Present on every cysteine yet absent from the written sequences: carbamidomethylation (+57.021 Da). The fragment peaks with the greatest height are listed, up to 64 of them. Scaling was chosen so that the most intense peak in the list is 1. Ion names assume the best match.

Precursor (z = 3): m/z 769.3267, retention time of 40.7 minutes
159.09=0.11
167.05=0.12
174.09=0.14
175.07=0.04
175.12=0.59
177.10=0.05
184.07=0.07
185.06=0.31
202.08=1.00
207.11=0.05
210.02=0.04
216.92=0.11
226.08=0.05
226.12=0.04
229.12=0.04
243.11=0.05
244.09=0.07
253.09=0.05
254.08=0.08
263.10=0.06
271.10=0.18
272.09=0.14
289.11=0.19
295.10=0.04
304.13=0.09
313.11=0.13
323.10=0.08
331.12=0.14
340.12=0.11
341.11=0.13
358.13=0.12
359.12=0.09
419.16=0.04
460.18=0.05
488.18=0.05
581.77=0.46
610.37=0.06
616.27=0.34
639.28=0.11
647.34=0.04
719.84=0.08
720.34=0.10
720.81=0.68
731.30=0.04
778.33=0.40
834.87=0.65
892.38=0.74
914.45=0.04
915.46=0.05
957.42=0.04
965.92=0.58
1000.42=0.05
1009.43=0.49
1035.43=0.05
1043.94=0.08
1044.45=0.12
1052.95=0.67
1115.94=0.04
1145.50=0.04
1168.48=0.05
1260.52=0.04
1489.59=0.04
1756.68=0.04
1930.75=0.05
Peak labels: y1 +R (175.12) | y4 +YYD (616.27) | y5 +D (731.30) | y8^2 +FQR (581.77) | y9^2 +D (639.28) | y10^2 +Y (720.81) | y11^2 +D (778.33) | y12^2 +L (834.87) | y13^2 +D (892.38) | y14^2 +F (965.92) | y15^2 +S (1009.43) | y16^2 +S (1052.95) | b2 +SN (202.08) | b3 +S (289.11) | y8-NH3 (1145.50) | y15-H2O^2 (1000.42) | y16-H2O^2 (1043.94) | b2-H2O (184.07) | b2-NH3 (185.06) | b3-H2O (271.10) | b3-NH3 (272.09) | b4-H2O (358.13) | b4-NH3 (359.12) | a2 (174.09) | internal SS (175.07) | internal DL (229.12) | internal FD (263.10) | y16-H2O^2 iso1 (1044.45)
Candidate sequences:
#1 SNSSFDLDYDFQRDYYDR	99%
Modifications: none; Elemental formula: C101H136N26O37; Theoretical neutral mass: 2304.9560 Da; From protein: Isoform 3 of Heterogeneous nuclear ribonucleoproteins C1/C2 (HNRNPC, P07910-3); Location: 38-55; Protein's organism: Homo sapiens; Neutral mass: 2304.958 Da; Peptide ends: one end was not made by the enzyme; Stretches of unproven order: S1-N2, F11-R13, Y15-D17

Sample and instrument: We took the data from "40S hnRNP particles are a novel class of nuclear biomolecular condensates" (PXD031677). The specimen is from Homo sapiens. The digest was prepared with trypsin.